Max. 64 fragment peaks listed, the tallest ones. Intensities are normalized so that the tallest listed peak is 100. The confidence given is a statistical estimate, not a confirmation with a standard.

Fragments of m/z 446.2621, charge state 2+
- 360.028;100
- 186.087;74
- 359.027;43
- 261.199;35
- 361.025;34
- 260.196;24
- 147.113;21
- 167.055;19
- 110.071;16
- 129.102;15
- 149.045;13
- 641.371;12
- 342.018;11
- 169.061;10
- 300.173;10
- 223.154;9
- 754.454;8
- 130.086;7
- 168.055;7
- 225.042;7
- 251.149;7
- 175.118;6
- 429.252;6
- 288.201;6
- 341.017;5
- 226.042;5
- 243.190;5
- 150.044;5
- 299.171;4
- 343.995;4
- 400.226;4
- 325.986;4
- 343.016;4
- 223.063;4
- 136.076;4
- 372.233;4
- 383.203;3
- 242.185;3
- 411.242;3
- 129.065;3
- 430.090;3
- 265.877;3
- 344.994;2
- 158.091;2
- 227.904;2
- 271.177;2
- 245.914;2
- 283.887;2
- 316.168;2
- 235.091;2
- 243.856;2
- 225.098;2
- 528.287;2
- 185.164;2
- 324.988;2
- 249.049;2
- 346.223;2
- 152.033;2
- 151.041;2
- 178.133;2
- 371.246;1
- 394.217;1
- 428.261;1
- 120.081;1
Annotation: H immonium 110.071, y(1)-17 158.091, y(1) 175.118, a(2) 223.154, b(2) 251.149, b(3)-18 346.223, y(3)-17 383.203, y(3) 400.226, y(4) 528.287, y(5) 641.371, y(6) 754.454
Candidate: HLLQPQR (90%)
Modified residues: none | Error: +1.1 ppm | Intensity explained: 12% | Observed mass: 890.510 Da

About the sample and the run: Proteolytic enzyme: trypsin. Mass spectrometer Q Exactive, fragmentation HCD.